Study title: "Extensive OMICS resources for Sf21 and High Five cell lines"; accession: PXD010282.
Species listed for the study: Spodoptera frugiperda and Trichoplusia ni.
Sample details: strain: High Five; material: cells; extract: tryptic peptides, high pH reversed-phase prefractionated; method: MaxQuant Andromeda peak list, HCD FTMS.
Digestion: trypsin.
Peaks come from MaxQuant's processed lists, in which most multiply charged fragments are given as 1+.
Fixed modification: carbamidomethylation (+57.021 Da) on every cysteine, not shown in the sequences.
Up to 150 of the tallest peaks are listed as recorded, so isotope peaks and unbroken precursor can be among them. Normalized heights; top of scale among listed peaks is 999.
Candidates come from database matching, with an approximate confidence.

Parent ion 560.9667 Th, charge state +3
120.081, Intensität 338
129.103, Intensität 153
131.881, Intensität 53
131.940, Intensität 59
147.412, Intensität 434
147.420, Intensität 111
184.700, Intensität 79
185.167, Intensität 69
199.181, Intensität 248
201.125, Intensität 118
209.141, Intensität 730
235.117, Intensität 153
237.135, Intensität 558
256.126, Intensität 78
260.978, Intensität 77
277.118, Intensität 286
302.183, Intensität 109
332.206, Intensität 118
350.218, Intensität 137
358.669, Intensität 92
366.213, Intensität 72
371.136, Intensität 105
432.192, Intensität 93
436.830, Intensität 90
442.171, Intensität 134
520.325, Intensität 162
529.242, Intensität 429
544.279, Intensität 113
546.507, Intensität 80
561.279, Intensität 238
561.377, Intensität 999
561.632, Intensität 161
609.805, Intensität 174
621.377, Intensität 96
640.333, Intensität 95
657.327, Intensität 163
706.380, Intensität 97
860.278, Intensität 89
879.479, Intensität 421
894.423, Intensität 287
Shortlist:
1. HVILGTQQFKPHEF (0.99)
Formula: C79H117N21O20; Monoisotopic mass: 1679.8784 Da; Mass error: -0.1 ppm; Matched intensity: 45%; Bonds covered: 8 of 13; Measured neutral mass: 1679.878 Da
Peak assignments:
- 432.192: y3
- 529.242: y4
- 657.327: y5
- 609.805: y10++
- 237.135: b2
- 350.218: b3
- 520.325: b5
- 621.377: b6
- 277.118: y2-H2O
- 332.206: b3-H2O
- 302.183: b6-H2O++
- 366.213: b7-H2O++
- 209.141: a2
- 235.117: internal-PH
- 120.081: imm. F